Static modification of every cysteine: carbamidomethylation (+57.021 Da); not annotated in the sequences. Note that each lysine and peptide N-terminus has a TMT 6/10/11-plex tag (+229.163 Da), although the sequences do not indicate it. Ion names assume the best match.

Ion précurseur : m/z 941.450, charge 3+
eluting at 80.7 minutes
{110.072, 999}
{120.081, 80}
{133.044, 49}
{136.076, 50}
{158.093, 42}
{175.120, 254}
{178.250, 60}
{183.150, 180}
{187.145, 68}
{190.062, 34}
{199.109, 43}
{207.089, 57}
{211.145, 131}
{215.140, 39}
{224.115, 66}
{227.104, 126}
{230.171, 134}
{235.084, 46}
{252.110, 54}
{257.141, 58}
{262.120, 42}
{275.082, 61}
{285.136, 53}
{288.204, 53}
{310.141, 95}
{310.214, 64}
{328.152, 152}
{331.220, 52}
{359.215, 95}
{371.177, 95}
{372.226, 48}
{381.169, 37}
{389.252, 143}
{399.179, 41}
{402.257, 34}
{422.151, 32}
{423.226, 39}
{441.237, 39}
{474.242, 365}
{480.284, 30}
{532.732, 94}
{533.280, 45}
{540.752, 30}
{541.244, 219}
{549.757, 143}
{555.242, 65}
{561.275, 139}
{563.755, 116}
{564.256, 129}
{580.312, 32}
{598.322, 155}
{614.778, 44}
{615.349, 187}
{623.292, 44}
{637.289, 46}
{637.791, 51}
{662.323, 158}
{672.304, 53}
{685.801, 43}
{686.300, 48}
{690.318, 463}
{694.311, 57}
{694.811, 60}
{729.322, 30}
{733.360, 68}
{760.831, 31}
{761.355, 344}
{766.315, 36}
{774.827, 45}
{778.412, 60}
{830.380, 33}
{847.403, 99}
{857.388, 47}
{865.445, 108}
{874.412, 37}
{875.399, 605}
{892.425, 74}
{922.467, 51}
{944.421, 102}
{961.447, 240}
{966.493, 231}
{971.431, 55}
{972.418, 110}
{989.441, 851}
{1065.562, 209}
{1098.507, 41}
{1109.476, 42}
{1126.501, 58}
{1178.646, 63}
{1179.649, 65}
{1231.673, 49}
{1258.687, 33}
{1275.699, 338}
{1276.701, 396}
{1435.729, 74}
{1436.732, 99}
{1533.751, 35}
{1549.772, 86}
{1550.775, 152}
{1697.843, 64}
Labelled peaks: 175.120 y1 +R | 288.204 y2 +I | 389.252 y3 +T | 615.349 y5 +PE | 778.412 y6 +Y | 865.445 y7 +S | 966.493 y8 +T | 1065.562 y9 +V | 533.280 y9++ | 1178.646 y10 +I | 1275.699 y11 +P | 1435.729 y12 +C | 1549.772 y13 +N | 359.215 b1 +E | 474.242 b2 +D | 561.275 b3 +S | 690.318 b4 +E | 761.355 b5 +A | 875.399 b6 +N | 989.441 b7 +N | 1126.501 b8 +H | 563.755 b8++ | 637.289 b9++ +F | 694.311 b10++ +N | 158.093 y1-NH3 | 372.226 y3-NH3 | 598.322 y5-NH3 | 672.304 b4-H2O | 857.388 b6-H2O | 971.431 b7-H2O | 972.418 b7-NH3 | 1109.476 b8-NH3 | 555.242 b8-NH3++ | 685.801 b10-NH3++ | 331.220 a1 | 662.323 a4 | 733.360 a5 | 847.403 a6 | 961.447 a7 | 1098.507 a8 | 183.150 internal-PI-CO | 187.145 internal-TI-CO | 199.109 internal-PE-CO | 211.145 internal-PI | 215.140 internal-TI | 224.115 internal-NH-CO | 227.104 internal-PE | 252.110 internal-NH | 257.141 internal-HF-CO | 262.120 internal-FN | 275.082 internal-NC | 285.136 internal-HF | 310.141 internal-PET-H2O | 310.214 internal-PIV | 328.152 internal-PET | 371.177 internal-CPI | 399.179 internal-NHF | 422.151 internal-FNC | 441.237 internal-PETI | 110.072 immonium H | 120.081 immonium F | 133.044 immonium C(cam) | 136.076 immonium Y | 230.171 intact tag | 564.256 b8++ isotope | 637.791 b9++ isotope | 686.300 b10-NH3++ isotope | 694.811 b10++ isotope | 1179.649 y10 isotope | 1276.701 y11 isotope | 1436.732 y12 isotope | 1550.775 y13 isotope
Sequences that fit:
* EDSEANNHFNCPIVTSYPETIR | very strong, 99%
Modifications: only the fixed ones | Formula: C118[13C]4H185N32[15N]O42S | Bond coverage: 20 of 21 | Source protein: CoA-substrate-specific enzyme activase (Dhaf_2933, B8FYN3) | Position in protein: 754-775 | Species: Desulfitobacterium hafniense | Measured neutral mass: 2821.328 Da

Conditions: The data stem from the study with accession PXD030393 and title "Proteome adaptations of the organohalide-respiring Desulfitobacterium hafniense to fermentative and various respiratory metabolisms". Sample organism: Desulfitobacterium hafniense DCB-2. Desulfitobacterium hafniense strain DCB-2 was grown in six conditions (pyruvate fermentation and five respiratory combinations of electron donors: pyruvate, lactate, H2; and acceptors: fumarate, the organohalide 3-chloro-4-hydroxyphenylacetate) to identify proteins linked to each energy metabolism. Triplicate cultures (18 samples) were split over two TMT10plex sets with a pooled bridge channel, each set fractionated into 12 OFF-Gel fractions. Experimental condition: strain: DCB-2; material: cells; extract: OFF-Gel peptide fraction; fraction: 01. Digestion enzyme: trypsin. Spectra were acquired by HCD fragmentation; the instrument was Orbitrap Fusion Lumos.